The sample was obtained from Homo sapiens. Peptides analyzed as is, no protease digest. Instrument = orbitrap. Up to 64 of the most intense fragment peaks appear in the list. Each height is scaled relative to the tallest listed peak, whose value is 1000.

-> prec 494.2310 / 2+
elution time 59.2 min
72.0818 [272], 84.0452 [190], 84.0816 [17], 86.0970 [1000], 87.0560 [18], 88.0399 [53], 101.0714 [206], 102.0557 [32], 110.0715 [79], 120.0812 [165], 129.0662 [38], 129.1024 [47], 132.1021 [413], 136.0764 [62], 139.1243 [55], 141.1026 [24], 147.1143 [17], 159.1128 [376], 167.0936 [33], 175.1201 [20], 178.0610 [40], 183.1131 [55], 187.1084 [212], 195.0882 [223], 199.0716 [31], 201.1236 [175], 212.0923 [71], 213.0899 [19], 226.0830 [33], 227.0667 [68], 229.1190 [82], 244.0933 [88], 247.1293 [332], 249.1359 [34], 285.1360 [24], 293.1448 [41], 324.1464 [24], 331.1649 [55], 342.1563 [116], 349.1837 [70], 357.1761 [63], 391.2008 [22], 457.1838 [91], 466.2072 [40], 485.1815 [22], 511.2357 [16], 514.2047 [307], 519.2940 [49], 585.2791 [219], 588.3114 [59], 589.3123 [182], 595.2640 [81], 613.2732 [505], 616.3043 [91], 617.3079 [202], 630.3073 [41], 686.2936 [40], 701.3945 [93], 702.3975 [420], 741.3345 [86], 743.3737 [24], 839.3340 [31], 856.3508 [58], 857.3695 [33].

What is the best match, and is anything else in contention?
{"GHFDGVQDL": "99%"}

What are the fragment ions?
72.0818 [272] immonium V, 84.0452 [190] immonium Q-NH3, 84.0816 [17] unknown, 86.0970 [1000] immonium L/I, 87.0560 [18] unknown, 88.0399 [53] immonium D, 101.0714 [206] immonium Q, 102.0557 [32] unknown, 110.0715 [79] immonium H, 120.0812 [165] immonium F, 129.0662 [38] unknown, 129.1024 [47] unknown, 132.1021 [413] y1, 136.0764 [62] unknown, 139.1243 [55] unknown, 141.1026 [24] unknown, 147.1143 [17] unknown, 159.1128 [376] unknown, 167.0936 [33] a2, 175.1201 [20] unknown, 178.0610 [40] unknown, 183.1131 [55] unknown, 187.1084 [212] unknown, 195.0882 [223] b2, 199.0716 [31] unknown, 201.1236 [175] unknown, 212.0923 [71] unknown, 213.0899 [19] unknown, 226.0830 [33] unknown, 227.0667 [68] unknown, 229.1190 [82] y2-H2O, 244.0933 [88] internal QD, 247.1293 [332] y2, 249.1359 [34] unknown, 285.1360 [24] internal HF, 293.1448 [41] unknown, 324.1464 [24] b3-H2O, 331.1649 [55] unknown, 342.1563 [116] b3, 349.1837 [70] unknown, 357.1761 [63] y3-H2O, 391.2008 [22] unknown, 457.1838 [91] b4, 466.2072 [40] unknown, 485.1815 [22] unknown, 511.2357 [16] unknown, 514.2047 [307] b5, 519.2940 [49] unknown, 585.2791 [219] a6, 588.3114 [59] unknown, 589.3123 [182] unknown, 595.2640 [81] b6-H2O, 613.2732 [505] b6, 616.3043 [91] unknown, 617.3079 [202] unknown, 630.3073 [41] unknown, 686.2936 [40] unknown, 701.3945 [93] unknown, 702.3975 [420] unknown, 741.3345 [86] b7, 743.3737 [24] unknown, 839.3340 [31] b8-NH3, 856.3508 [58] unknown, 857.3695 [33] unknown.

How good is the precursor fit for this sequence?
The expected m/z is 494.2302, making the error +1.7 ppm.

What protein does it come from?
Elongator complex protein 2 (ELP2, Q6IA86), residues 386 to 394.